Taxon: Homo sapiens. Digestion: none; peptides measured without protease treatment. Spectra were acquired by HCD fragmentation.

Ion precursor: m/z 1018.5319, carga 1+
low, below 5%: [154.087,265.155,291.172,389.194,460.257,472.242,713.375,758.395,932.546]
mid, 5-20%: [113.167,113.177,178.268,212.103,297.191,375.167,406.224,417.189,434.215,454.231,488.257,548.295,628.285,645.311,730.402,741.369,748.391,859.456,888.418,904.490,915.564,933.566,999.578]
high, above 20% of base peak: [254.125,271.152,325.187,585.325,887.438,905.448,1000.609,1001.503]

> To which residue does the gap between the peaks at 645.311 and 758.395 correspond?
Delta = 113.084; match: leucine or isoleucine (L/I) (residue mass 113.084).

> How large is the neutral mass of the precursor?
1017.525 Da [(m/z − 1.00728) × 1].

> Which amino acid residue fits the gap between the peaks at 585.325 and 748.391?
Delta = 163.066; match: tyrosine (Y) (residue mass 163.063).

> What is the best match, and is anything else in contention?
NRYPNIEL [99%]

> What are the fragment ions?
585.325 y5, 748.391 y6, 904.490 y7, 271.152 b2, 434.215 b3, 645.311 b5, 758.395 b6, 887.438 b7, 628.285 b5-NH3, 741.369 b6-NH3, 406.224 a3, 730.402 a6, 1001.503 precursor-NH3, 325.187 int(PNI), 375.167 int(YPN), 454.231 int(PNIE)

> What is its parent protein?
U5 small nuclear ribonucleoprotein 200 kDa helicase (SNRNP200, O75643), residues 2012 to 2019.

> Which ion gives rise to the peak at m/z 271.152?
That's b2 at m/z 271.152, in other words the first 2 residues (NR), charge 1+.